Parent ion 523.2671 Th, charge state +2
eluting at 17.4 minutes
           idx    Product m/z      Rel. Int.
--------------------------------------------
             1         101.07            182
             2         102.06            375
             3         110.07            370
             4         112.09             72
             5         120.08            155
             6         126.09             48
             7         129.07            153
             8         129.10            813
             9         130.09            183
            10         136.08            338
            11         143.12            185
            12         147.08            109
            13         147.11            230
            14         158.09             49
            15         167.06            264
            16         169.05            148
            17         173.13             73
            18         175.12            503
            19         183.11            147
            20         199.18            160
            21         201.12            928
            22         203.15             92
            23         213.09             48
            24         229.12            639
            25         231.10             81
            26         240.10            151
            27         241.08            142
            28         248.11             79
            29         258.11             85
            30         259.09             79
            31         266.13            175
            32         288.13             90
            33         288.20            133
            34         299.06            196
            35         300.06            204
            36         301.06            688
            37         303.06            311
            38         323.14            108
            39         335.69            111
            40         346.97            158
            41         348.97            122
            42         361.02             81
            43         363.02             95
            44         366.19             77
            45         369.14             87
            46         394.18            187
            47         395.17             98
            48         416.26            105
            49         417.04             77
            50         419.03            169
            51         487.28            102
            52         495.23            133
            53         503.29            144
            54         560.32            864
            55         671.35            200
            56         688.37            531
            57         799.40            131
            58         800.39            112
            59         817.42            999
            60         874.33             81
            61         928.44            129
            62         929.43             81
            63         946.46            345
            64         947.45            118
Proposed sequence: VEEQGSQLR
Probability correct: 0.99
Modifications: none
Share of listed intensity explained: 51%
Cleavages seen: 8 of 8
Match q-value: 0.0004
Measured neutral mass: 1044.520 Da
Order not shown by the fragments: none
Matched peaks:
175.12  y1
288.20  y2
416.26  y3
503.29  y4
560.32  y5
688.37  y6
817.42  y7
946.46  y8
229.12  b2
158.09  y1-NH3
671.35  y6-NH3
335.69  y6-H2O(2+)
799.40  y7-H2O
800.39  y7-NH3
928.44  y8-H2O
929.43  y8-NH3
201.12  a2
231.10  int. EE-CO
240.10  int. EQ-H2O
241.08  int. EE-H2O
258.11  int. EQ
259.09  int. EE
101.07  imm Q
102.06  imm E
112.09  imm R-NH3

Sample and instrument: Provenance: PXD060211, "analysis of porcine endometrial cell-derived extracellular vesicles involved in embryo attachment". The biological source of the sample is Sus scrofa domesticus. Sample details: strain: primary endometrial cells; material: extracellular vesicles from cell culture medium; medium: DMEM without fetal bovine serum. The peptides result from digestion with trypsin. Acquisition instrument: Q Exactive.